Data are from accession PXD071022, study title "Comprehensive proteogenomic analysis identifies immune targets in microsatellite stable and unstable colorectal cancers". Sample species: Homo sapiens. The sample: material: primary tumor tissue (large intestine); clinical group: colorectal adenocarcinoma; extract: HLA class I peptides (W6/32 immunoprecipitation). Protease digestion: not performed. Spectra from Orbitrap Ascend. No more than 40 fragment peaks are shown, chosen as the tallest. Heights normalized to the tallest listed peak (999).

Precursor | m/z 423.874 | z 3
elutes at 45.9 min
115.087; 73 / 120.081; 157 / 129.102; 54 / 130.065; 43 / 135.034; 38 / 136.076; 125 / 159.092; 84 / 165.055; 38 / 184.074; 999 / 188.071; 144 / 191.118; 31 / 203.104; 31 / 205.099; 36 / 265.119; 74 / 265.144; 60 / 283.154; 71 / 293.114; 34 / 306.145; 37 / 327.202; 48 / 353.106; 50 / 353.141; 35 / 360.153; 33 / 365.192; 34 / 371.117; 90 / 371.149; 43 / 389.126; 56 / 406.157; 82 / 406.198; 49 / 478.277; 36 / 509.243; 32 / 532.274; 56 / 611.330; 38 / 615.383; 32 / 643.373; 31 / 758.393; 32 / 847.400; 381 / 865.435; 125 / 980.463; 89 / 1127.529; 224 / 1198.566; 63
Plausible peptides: {"AAFDQRM[Oxidation]KTW": "99%"}
Share of listed intensity explained: 23%
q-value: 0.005
Observed mass: 1268.600 Da
Residues whose order the peaks leave open: Q5-K8
What each peak is: 115.087 is a2, 120.081 is imm(F), 159.092 is imm(W), 205.099 is y1, 306.145 is y2, 865.435 is y6, 980.463 is y7, 1127.529 is y8, 1198.566 is y9